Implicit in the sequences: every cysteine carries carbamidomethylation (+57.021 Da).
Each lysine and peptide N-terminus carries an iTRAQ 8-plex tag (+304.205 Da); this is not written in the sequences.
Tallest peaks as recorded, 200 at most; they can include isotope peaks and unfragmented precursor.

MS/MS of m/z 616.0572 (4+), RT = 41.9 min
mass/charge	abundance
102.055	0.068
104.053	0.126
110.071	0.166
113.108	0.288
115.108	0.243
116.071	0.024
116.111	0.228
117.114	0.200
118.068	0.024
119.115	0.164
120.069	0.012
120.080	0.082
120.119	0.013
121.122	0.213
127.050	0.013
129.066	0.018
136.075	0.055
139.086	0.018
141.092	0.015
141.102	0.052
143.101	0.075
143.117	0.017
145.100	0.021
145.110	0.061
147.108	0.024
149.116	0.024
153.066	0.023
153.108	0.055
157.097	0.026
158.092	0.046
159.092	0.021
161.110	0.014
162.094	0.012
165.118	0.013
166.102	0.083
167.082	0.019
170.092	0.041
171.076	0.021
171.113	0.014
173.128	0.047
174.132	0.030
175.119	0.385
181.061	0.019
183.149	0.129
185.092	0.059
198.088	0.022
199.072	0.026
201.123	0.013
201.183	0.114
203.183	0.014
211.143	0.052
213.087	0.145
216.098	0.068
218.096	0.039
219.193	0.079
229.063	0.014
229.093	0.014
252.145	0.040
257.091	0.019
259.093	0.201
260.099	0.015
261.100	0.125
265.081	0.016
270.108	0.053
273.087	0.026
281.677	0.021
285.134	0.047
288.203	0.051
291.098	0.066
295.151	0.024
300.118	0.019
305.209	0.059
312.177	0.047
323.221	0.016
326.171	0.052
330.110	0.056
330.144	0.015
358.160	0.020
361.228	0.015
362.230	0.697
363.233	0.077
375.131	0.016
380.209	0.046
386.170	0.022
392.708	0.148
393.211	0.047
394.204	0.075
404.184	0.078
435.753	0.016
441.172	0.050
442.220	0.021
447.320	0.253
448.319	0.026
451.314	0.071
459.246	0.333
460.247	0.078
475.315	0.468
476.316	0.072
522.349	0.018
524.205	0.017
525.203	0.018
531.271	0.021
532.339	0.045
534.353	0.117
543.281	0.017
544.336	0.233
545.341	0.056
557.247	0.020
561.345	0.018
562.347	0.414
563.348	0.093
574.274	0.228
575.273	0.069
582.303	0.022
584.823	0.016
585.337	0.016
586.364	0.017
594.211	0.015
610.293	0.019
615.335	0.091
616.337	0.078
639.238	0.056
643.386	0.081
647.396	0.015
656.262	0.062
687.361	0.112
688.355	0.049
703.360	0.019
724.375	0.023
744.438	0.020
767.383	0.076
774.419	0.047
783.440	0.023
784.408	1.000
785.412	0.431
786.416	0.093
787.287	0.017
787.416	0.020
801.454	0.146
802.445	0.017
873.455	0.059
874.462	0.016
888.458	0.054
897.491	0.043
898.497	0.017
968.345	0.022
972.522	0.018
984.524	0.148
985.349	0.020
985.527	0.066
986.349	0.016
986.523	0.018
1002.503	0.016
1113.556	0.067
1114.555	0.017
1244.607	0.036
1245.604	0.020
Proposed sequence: GLSPDGGNTNMESIPLDFHR [99%]
Molecular formula: C98[13C]7H165N30[15N]O35S
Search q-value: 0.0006
Measured neutral mass: 2460.200 Da
Order taken from the database: P4-D5, T9-N10
Explained peaks: immonium E 102.055, immonium M 104.053, immonium H 110.071, tag reporter 113.108, tag reporter 115.108, tag reporter 116.111, tag reporter 117.114, tag reporter 119.115, tag reporter 120.119, tag reporter 121.122, internal SP-CO 157.097, y1-NH3 158.092, internal SP-H2O 167.082, internal LS-CO 173.128, y1 175.119, internal IP-CO 183.149, internal SP 185.092, internal NT-H2O 198.088, internal LS 201.123, internal IP 211.143, internal PD 213.087, internal NT 216.098, internal GGN 229.093, internal PDG 270.108, internal FH 285.134, y2-NH3 295.151, internal SPD 300.118, y2 312.177, internal PLD 326.171, b1 362.230, b1 isotope 363.233, internal NME 375.131, y6++ 392.708, y6++ isotope 393.211, internal PDGGN 441.172, y3-NH3 442.220, a2 447.320, a2 isotope 448.319, y3 459.246, y3 isotope 460.247, b2 475.315, b2 isotope 476.316, a3 534.353, b3-H2O 544.336, b3-H2O isotope 545.341, y4-NH3 557.247, b3 562.347, b3 isotope 563.348, y4 574.274, y4 isotope 575.273, internal PLDFH 610.293, y5 687.361, y6-NH3 767.383, b5 774.419, y6 784.408, y6 isotope 785.412, y6 2nd isotope 786.416, y6 3rd isotope 787.416, b7 888.458, y7 897.491, y7 isotope 898.497, y8 984.524, y8 isotope 985.527, y8 2nd isotope 986.523, b8 1002.503, y9 1113.556, y9 isotope 1114.555, y10 1244.607, y10 isotope 1245.604

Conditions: The peptides come from proteins digested with trypsin. MS/MS acquired on Q Exactive.